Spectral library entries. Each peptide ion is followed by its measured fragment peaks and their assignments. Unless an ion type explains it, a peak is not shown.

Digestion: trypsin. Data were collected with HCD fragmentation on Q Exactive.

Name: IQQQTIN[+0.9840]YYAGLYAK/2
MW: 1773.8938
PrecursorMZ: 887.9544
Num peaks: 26
129.102 109 y1-H2O
136.075 150 Y immonium
147.112 107 y1
218.149 108 y2
225.122 127 b2-NH3
242.149 515 b2
257.123 267 int(QQ)
370.207 221 b3
381.212 217 y3
498.266 78 b4
551.318 172 y5
581.301 101 b5-H2O
599.314 95 b5
622.354 167 y6
694.386 72 b6-H2O
758.374 292 y13-H2O++
785.417 270 y7
822.405 104 y14-H2O++
948.479 292 y8
1063.504 999 y9
1176.588 330 y10
1277.636 391 y11
1388.680 143 y12-NH3
1405.694 172 y12
1516.723 172 y13-NH3
1533.746 161 y13
ID confidence: 99%

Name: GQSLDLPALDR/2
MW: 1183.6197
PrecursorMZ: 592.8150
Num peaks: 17
84.045 99 Q-NH3 immonium
86.097 999 L/I immonium
101.071 103 Q immonium
169.060 329 b2-NH3
173.128 123 int(SL-CO)
175.118 290 y1
186.086 659 b2
201.122 114 int(SL)
255.107 277 b3-H2O
273.118 244 b3
316.148 109 int(SLD)
368.189 80 b4-H2O
571.316 982 y5
684.400 492 y6
799.426 694 y7
912.506 263 y8
999.540 690 y9
ID confidence: 99%

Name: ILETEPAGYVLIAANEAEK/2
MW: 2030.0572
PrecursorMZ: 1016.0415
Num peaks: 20
199.180 180 a2
227.174 230 b2
243.133 84 int(LE)
326.169 96 int(LET-H2O)
344.181 139 int(LET)
356.218 128 b3
439.252 110 b4-H2O
457.264 75 b4
473.222 165 int(LETE)
568.297 142 b5-H2O
586.311 124 b5
661.313 125 y6
723.383 207 y14++
732.349 281 y7
845.435 133 y8
958.519 212 y9
1057.592 137 y10
1220.653 75 y11
1277.671 139 y12
1445.757 999 y14
ID confidence: 90%